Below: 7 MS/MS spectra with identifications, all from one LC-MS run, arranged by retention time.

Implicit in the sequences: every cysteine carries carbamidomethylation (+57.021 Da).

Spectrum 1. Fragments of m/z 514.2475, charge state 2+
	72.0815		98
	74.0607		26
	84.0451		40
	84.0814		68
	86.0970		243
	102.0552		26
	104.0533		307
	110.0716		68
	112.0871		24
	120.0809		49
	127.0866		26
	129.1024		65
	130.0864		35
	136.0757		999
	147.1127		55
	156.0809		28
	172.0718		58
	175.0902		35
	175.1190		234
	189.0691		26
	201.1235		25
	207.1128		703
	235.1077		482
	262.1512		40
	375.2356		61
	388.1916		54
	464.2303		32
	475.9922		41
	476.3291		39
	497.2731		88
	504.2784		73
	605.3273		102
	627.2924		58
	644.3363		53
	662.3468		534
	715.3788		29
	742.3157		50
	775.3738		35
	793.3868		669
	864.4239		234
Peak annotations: 175.1190 y1, 262.1512 y2, 375.2356 y3, 504.2784 y4, 605.3273 y5, 662.3468 y6, 793.3868 y7, 864.4239 y8, 235.1077 b2, 644.3363 y6-H2O, 775.3738 y7-H2O, 388.1916 y7-H2O²⁺, 207.1128 a2, 189.0691 internal MG, 201.1235 internal IS, 74.0607 immonium T, 84.0451 immonium E-H2O, 86.0970 immonium L/I, 102.0552 immonium E, 104.0533 immonium M, 112.0871 immonium R-NH3, 136.0757 immonium Y
ID: YAMGTEISR, probability 0.99
Theoretical neutral mass: 1026.4804 Da | Measured neutral mass: 1026.480 Da

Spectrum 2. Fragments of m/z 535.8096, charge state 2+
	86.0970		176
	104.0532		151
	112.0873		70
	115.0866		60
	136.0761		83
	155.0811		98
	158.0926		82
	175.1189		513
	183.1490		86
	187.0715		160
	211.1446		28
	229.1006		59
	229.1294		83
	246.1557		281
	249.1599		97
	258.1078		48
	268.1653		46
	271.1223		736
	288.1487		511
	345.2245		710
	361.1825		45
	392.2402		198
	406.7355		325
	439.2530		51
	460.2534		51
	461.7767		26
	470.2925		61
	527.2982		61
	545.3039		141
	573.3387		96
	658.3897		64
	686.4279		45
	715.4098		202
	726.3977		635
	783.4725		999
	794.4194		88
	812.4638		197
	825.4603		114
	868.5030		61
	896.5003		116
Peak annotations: 175.1189 y1, 246.1557 y2, 345.2245 y3, 460.2534 y4, 573.3387 y5, 686.4279 y6, 783.4725 y7, 392.2402 y7²⁺, 470.2925 y8²⁺, 288.1487 b2, 726.3977 b6, 825.4603 b7, 896.5003 b8, 158.0926 y1-NH3, 229.1294 y2-NH3, 461.7767 y8-NH3²⁺, 271.1223 b2-NH3, 868.5030 a8, 527.2982 precursor-NH3²⁺, 183.1490 internal PI-CO, 211.1446 internal PI, 439.2530 internal PIID, 86.0970 immonium L/I, 104.0532 immonium M, 112.0873 immonium R-NH3
ID: MRPIIDVAR, probability 0.99
Theoretical neutral mass: 1069.6066 Da | Measured neutral mass: 1069.605 Da

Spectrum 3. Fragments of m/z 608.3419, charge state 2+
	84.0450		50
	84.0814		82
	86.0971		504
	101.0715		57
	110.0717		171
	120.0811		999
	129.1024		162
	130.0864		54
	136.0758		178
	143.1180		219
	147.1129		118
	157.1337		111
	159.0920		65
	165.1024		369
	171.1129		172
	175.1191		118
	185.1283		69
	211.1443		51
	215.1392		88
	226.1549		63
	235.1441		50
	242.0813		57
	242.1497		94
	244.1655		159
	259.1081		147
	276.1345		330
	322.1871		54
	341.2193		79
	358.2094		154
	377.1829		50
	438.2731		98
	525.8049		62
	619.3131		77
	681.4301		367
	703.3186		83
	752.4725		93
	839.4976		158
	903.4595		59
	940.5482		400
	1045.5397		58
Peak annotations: 147.1129 y1, 244.1655 y2, 358.2094 y3, 681.4301 y6, 341.2193 y6²⁺, 752.4725 y7, 839.4976 y8, 940.5482 y9, 276.1345 b2, 377.1829 b3, 129.1024 y1-H2O, 130.0864 y1-NH3, 226.1549 y2-H2O, 525.8049 y10-H2O²⁺, 259.1081 b2-NH3, 211.1443 internal PL, 438.2731 internal PLIN, 84.0450 immonium Q-NH3, 84.0814 immonium K-NH3, 86.0971 immonium L/I, 101.0715 immonium Q, 120.0811 immonium F
ID: FQTSAPLINPK, probability 0.99
Theoretical neutral mass: 1214.6659 Da | Measured neutral mass: 1214.669 Da

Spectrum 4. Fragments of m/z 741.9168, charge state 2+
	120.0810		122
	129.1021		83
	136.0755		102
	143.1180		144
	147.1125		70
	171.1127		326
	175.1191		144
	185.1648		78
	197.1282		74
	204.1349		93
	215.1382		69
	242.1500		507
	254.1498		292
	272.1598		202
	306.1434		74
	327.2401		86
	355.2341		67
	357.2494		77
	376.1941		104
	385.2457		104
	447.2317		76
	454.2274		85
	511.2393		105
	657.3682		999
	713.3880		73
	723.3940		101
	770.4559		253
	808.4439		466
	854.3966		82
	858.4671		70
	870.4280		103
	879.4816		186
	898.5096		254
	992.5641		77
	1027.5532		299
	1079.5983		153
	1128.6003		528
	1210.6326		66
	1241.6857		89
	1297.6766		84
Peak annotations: 175.1191 y1, 376.1941 y3, 447.2317 y4, 657.3682 y6, 770.4559 y7, 898.5096 y8, 1027.5532 y9, 1128.6003 y10, 1241.6857 y11, 171.1127 b2, 242.1500 b3, 355.2341 b4, 713.3880 b7, 143.1180 a2, 327.2401 a4, 197.1282 internal LT-H2O, 215.1382 internal LT, 254.1498 internal LAS-H2O, 272.1598 internal LAS
ID: VAALTEQLPLASNR, probability 0.99
Theoretical neutral mass: 1481.8202 Da | Measured neutral mass: 1481.819 Da

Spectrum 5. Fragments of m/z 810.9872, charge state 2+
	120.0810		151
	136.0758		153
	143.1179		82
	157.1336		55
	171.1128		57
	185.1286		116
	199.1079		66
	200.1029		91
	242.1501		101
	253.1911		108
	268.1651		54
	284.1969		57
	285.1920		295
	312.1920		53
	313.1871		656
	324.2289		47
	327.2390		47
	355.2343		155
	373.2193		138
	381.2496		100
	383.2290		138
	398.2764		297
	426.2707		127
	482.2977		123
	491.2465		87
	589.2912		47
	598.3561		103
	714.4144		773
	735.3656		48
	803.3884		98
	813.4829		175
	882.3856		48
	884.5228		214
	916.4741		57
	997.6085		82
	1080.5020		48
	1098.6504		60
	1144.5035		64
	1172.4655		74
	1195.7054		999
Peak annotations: 714.4144 y7, 813.4829 y8, 884.5228 y9, 997.6085 y10, 1098.6504 y11, 1195.7054 y12, 598.3561 y12²⁺, 185.1286 b2, 313.1871 b4, 426.2707 b5, 157.1336 a2, 285.1920 a4, 398.2764 a5, 143.1179 internal GL-CO, 171.1128 internal GL, 199.1079 internal PT, 200.1029 internal AAG, 242.1501 internal LQ, 268.1651 internal GLP, 284.1969 internal LAV, 312.1920 internal LPT, 381.2496 internal LAVP, 383.2290 internal PTLA, 482.2977 internal PTLAV
ID: IAAGLPTLAVPAALQSK, probability 0.98
Theoretical neutral mass: 1619.9610 Da | Measured neutral mass: 1619.960 Da

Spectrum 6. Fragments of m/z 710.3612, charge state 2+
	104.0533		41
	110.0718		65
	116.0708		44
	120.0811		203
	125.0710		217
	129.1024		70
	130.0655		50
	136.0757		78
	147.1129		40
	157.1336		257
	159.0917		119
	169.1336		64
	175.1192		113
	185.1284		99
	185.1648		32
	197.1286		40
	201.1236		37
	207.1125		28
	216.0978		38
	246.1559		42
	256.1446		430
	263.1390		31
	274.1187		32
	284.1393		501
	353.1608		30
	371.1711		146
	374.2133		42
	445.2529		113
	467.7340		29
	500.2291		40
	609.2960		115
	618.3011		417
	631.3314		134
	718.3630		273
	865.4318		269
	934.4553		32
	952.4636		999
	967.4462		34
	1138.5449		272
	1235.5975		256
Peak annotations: 175.1192 y1, 246.1559 y2, 374.2133 y3, 445.2529 y4, 631.3314 y5, 718.3630 y6, 865.4318 y7, 952.4636 y8, 1138.5449 y9, 1235.5975 y10, 618.3011 y10²⁺, 185.1284 b2, 934.4553 y8-H2O, 467.7340 y8-H2O²⁺, 609.2960 y10-H2O²⁺, 157.1336 a2, 256.1446 internal PW-CO, 274.1187 internal WS, 284.1393 internal PW, 353.1608 internal PWS-H2O, 371.1711 internal PWS, 120.0811 immonium F, 159.0917 immonium W
ID: AIPWSFSWAQAR, probability 0.99
Theoretical neutral mass: 1418.7095 Da | Measured neutral mass: 1418.708 Da

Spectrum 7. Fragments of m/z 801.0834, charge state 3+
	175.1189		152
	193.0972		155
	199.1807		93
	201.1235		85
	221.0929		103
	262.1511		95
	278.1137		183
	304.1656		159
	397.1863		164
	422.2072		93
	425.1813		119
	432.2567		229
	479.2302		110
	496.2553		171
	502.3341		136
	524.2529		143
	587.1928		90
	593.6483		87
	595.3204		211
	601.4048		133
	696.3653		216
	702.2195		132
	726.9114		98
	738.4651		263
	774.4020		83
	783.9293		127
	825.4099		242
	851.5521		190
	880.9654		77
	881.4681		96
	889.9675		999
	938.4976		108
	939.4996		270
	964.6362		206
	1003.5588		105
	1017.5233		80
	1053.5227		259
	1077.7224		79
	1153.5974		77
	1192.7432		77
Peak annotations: 175.1189 y1, 502.3341 y4, 601.4048 y5, 738.4651 y6, 851.5521 y7, 964.6362 y8, 1077.7224 y9, 1192.7432 y10, 783.9293 y14²⁺, 889.9675 y16²⁺, 939.4996 y17²⁺, 221.0929 b2, 278.1137 b3, 425.1813 b4, 524.2529 b5, 880.9654 y16-H2O²⁺, 881.4681 y16-NH3²⁺, 193.0972 a2, 397.1863 a4, 496.2553 a5, 201.1235 internal VT, 304.1656 internal GFV, 587.1928 internal PDDGSD
ID: GYGFVVPDDGSDDILLHVTILR, probability 0.99
Theoretical neutral mass: 2400.2325 Da | Measured neutral mass: 2400.228 Da

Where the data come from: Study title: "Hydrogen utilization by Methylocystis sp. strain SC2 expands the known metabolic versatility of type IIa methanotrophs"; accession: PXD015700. Organism(s): Methylocystis hydrogenophila. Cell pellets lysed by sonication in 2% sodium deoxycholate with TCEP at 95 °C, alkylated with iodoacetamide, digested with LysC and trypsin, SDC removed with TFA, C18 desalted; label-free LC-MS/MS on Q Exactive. Conditions of this sample: strain: SC2; material: cells. The protease used was trypsin. The experiment used Q Exactive as its mass spectrometer.